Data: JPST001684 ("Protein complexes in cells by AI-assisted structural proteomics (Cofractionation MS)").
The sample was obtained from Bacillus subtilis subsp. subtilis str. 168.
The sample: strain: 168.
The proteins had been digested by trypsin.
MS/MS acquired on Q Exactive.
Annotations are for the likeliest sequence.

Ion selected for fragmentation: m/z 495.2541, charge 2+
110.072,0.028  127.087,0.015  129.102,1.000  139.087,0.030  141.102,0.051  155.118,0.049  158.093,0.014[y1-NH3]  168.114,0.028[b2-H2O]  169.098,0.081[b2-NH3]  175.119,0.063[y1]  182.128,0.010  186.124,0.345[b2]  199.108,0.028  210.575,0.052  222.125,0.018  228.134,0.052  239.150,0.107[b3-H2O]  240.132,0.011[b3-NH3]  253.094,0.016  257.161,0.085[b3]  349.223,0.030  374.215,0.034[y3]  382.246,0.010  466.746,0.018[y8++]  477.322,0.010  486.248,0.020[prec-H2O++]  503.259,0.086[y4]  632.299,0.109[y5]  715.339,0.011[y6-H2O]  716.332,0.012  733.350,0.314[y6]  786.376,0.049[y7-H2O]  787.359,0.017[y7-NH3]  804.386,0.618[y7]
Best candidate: GKATEEQAR, probability 0.99
Mods: none
Elemental formula: C39H68N14O16
Error: -0.1 ppm
Matched intensity: 59%
Backbone bonds with an ion: 7 of 8
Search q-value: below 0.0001
Protein: Phosphate acetyltransferase (pta, P39646)
Protein's organism: Bacillus subtilis
Measured neutral mass: 988.494 Da